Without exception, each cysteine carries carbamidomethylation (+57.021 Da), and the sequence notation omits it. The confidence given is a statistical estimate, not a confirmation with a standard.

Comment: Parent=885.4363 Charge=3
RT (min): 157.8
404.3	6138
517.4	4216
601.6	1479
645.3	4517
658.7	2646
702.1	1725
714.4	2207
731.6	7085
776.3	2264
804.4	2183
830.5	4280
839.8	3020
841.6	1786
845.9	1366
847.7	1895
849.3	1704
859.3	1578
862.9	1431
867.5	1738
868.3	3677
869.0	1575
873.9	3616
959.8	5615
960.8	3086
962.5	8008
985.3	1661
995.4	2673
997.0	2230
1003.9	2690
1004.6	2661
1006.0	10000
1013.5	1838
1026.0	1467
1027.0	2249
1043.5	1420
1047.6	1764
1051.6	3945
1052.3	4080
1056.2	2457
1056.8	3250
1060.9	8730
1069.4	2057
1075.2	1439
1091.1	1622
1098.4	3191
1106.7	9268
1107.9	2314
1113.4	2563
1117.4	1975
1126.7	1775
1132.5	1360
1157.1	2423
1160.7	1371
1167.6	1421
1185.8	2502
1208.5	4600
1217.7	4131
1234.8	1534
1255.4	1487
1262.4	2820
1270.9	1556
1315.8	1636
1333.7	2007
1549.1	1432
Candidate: [Carbamyl]-ANGGSNTSPEDFLSQFEVTLLTVGK
Reliability: 0.75
Peak labels: y(18)^2 = 1006.0 | y(10) = 1106.7 | b(18)^2 or y(17)^2 = 962.5 | y(7) = 731.6 | y(4) = 404.3 | y(9) = 959.8 | b(7) = 645.3 | y(8) = 830.5 | y(5) = 517.4 | y(9)+i = 960.8 | y(20)^2 = 1113.4 | y(19)^2 = 1056.2 | y(10)+i = 1107.9 | b(8)-H2O = 714.4 | b(13) = 1333.7 | b(14)-H2O^2 = 702.1 | y(15)^2 = 849.3 | y(24)^2 = 1270.9 | y(11) = 1234.8 | b(22)-H2O^2 = 1167.6

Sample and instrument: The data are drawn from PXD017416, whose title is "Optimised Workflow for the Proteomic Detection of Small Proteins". Sample from Bacillus subtilis subsp. subtilis str. 168. Cells sonicated; optional small-protein enrichment on 8.5 nm pore styrene-divinylbenzene resin; TCEP/iodoacetamide; digestion with trypsin, Lys-C or Arg-C (RapiGest in main experiment); C18 tips; nanoLC C18 20 cm; top20 CID on Orbitrap Elite or top10 HCD on Q Exactive. The sample: strain: 168 trp+; material: cells; extract: Lys-C digest; method: LTQ Orbitrap Elite, CID. Proteolysis: trypsin. Fragmentation was carried out by CID. Fragment m/z values are accurate only to about 0.5.